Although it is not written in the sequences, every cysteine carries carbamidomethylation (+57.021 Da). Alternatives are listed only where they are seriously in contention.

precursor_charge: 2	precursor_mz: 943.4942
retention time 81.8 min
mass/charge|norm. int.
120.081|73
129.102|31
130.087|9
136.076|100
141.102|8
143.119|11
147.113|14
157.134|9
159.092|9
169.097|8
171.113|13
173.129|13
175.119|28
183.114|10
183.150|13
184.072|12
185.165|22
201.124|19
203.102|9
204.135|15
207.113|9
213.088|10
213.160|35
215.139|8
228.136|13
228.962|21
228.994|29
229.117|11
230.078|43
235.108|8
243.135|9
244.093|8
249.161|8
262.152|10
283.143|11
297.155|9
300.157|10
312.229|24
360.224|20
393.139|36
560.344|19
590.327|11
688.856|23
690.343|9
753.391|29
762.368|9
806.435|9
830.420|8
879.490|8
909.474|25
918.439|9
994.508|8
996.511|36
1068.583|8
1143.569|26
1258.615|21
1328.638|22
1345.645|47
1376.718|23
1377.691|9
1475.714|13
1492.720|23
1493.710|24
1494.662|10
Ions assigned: 147.113: y1 +K, 204.135: y2 +G, 360.224: y4 +GV, 560.344: y6 +SI, 879.490: y9 +GYV, 994.508: y10 +D, 1328.638: y13 +GNY, 213.160: b2 +VL, 312.229: b3 +V, 129.102: y1-18, 130.087: y1-17, 185.165: a2, 393.139: int. NYD, 136.076: imm(Y)
ID: VLVVM(+15.99)GNYDGYVSIGVGK (prob. 99%)
Chemical formula: C85H136N20O26S | Theoretical neutral mass: 1884.9655 Da | Order not fixed by the main ion series: V1-L2, V4-M5, G6-Y8, G10-V12, S13-I14, G15-V16

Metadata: Sample details: organism: Metallosphaera javensis; material: whole cells; treatment: none (host monoculture). The peptides come from proteins digested with trypsin. For these measurements the instrument was Orbitrap Exploris 480 and fragmentation was done by HCD.